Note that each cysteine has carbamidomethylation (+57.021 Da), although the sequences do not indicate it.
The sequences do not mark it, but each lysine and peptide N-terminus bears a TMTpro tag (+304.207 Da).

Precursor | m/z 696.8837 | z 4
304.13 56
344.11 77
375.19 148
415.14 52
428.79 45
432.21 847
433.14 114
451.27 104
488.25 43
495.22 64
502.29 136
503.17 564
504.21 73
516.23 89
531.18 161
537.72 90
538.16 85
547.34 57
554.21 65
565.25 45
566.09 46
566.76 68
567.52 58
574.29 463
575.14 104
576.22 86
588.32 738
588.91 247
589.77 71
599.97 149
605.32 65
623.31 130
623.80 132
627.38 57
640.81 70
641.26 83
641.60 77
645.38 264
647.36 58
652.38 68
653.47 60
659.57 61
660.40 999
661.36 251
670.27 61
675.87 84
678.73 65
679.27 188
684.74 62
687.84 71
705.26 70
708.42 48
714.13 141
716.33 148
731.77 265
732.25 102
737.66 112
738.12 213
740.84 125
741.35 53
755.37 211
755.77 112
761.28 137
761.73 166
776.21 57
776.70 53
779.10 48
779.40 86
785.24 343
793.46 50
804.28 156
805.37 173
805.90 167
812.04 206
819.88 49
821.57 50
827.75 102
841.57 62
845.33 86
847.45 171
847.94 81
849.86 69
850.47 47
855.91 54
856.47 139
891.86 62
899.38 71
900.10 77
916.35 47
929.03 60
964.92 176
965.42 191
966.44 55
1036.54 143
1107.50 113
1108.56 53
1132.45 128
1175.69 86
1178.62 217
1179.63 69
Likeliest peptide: ELLPVM[Oxidation]ATPAIEIVAAEAAAAGAER, high, 99%
Explained intensity: 41%
Bonds covered: 15 of 24
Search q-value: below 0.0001
Organism: Streptomyces formicae
Precursor neutral mass: 2783.506 Da
Order taken from the database: E1-L2, P4-V5, M6-A7, P9-E12, I13-A15, E24-R25
Fragment ions:
| m/z | ion |
|---|---|
| 660.40 | b(3) |
| 432.21 | y(4) |
| 588.32 | b(8) 2+ |
| 503.17 | y(5) |
| 574.29 | y(6) |
| 645.38 | y(7) |
| 661.36 | b(3) isotope |
| 964.92 | y(20) 2+ |
| 805.37 | y(17) 2+ |
| 716.33 | y(8) |
| 375.19 | y(3) |
| 433.14 | y(4) isotope |
| 575.14 | y(6) isotope |
| 1175.69 | b(8) |
| 845.33 | y(9) |
| 504.21 | y(5) isotope |
| 627.38 | y(7)-H2O |
| 547.34 | b(2) |
| 304.13 | y(2) |
| 855.91 | y(18) 2+ |
| 415.14 | y(4)-NH3 |
| 793.46 | b(12) 2+ |
| 916.35 | y(10) |

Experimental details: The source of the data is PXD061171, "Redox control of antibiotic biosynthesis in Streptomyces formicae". In terms of species, the sample is from Streptomyces formicae. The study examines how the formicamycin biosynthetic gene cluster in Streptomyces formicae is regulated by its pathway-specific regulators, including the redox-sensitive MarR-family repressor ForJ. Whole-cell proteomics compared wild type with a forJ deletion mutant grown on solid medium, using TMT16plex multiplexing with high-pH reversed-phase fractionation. The sample: material: whole-cell biomass; medium: SFM agar; time: 5 days growth. Protease: trypsin. Precursors were fragmented using CID; instrument: Orbitrap Eclipse. Fragment masses are of low resolution, good to about 0.5 m/z.